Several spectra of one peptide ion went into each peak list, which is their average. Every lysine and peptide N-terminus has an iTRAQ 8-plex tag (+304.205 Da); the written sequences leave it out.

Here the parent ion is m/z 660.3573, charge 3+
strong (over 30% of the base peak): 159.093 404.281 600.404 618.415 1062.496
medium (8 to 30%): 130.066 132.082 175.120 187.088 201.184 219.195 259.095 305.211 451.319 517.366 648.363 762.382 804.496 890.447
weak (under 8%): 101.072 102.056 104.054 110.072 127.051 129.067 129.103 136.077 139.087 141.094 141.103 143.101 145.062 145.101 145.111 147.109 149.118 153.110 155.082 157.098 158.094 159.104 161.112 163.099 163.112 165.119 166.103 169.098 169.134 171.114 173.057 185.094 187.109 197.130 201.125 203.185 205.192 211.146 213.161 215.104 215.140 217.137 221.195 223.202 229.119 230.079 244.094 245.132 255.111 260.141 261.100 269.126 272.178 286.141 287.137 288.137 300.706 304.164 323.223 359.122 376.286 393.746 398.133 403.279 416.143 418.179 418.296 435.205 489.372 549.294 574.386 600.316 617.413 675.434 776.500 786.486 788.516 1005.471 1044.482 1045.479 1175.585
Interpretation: VITWIGN[+0.9840]GADVLMER
Reliability: 99%
PTMs: deamidation on N7 | Molecular formula: C81[13C]7H143N22[15N]O26S | Calculated mass: 1978.0501 Da | Cleavages seen: 11 of 14 | Source protein: Phosphoglycolate phosphatase (gph, P32662) | Location: 46-60 | Species: Escherichia coli | Stretches of unproven order: G8-A9, D10-L12
Labelled peaks: 159.09 is immonium W; 404.28 is b1; 1062.50 is y10; 600.40 is b3-H2O; 618.42 is b3; 517.37 is b2; 175.12 is y1; 890.45 is y8; 305.21 is tag ion; 804.50 is b4; 762.38 is y6; 435.21 is y3; 786.49 is b4-H2O; 1005.47 is y9; 376.29 is a1; 173.06 is int. GN[+0.9840]; 101.07 is int. GA-CO; 776.50 is a4; 102.06 is immonium E; 244.09 is int. N[+0.9840]GA; 288.14 is int. TW; 1175.59 is y11; 129.07 is int. GA; 260.14 is int. TW-CO; 197.13 is int. IT-H2O; 104.05 is immonium M; 304.16 is y2; 187.11 is int. DV-CO; 1045.48 is y10-NH3; 418.18 is y3-NH3; 1044.48 is y10-H2O; 158.09 is y1-NH3; 217.14 is int. LM-CO; 287.14 is y2-NH3; 213.16 is int. VL; 215.10 is int. DV; 145.06 is int. GN[+0.9840]-CO; 230.08 is int. GN[+0.9840]G; 489.37 is a2; 359.12 is int. N[+0.9840]GAD; 215.14 is int. IT; 171.11 is int. IG; 245.13 is int. LM; 286.14 is int. IGN[+0.9840]

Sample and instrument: The sample is from Escherichia coli. Fragmentation was done with HCD.